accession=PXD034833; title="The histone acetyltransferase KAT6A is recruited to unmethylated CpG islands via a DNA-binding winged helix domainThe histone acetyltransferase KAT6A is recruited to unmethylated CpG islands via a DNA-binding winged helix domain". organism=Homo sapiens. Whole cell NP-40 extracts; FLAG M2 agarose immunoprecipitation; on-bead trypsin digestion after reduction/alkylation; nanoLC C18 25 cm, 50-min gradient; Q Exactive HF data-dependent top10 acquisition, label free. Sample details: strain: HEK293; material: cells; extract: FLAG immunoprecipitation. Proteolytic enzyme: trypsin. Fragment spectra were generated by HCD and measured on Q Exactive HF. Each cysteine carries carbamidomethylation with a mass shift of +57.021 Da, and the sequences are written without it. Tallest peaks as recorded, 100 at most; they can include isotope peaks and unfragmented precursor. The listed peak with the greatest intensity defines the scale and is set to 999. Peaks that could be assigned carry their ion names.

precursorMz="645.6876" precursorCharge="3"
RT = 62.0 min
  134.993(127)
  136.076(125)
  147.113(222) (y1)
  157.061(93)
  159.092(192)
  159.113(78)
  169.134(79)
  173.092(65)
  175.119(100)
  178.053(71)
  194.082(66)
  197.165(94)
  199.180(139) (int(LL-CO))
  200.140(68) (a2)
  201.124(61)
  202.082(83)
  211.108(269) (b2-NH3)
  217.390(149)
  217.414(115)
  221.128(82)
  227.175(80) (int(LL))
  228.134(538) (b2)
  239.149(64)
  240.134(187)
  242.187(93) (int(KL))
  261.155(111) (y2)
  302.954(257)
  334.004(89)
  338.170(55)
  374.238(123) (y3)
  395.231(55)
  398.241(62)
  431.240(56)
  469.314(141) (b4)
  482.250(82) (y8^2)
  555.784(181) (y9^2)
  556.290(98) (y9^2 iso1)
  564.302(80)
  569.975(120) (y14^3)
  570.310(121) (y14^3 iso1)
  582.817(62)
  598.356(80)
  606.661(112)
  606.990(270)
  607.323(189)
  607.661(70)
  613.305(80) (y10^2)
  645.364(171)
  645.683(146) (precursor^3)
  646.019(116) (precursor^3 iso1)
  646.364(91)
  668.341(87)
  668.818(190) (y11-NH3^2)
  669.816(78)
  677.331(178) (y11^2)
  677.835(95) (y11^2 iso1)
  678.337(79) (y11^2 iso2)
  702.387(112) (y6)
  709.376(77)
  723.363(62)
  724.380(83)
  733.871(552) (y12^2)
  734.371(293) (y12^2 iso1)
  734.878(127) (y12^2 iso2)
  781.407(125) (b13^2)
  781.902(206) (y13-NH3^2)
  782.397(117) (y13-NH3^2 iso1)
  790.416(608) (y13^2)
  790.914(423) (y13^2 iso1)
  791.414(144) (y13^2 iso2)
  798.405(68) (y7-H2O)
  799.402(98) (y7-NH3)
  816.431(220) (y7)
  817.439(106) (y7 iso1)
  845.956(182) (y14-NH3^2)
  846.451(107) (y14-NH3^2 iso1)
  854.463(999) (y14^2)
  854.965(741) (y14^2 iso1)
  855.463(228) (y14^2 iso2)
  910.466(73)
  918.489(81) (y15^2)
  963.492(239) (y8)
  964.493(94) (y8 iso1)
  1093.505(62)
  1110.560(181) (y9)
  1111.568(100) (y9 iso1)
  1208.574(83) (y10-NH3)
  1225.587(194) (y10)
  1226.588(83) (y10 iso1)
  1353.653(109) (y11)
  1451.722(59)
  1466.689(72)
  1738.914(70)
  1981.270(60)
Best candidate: VQKLLQDFFNGRDLNK
Reliability: 99%
Other candidates: none
Modified residues: none
Monoisotopic mass: 1934.0374 Da
Precursor mass error: +1.8 ppm
Share of listed intensity explained: 70%
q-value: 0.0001
Source protein: Heat shock 70 kDa protein 1A (HSPA1A, P0DMV8)
Residues: 346-361
Species: Homo sapiens
Observed mass: 1934.041 Da
Residues the ladder does not order: G11-D13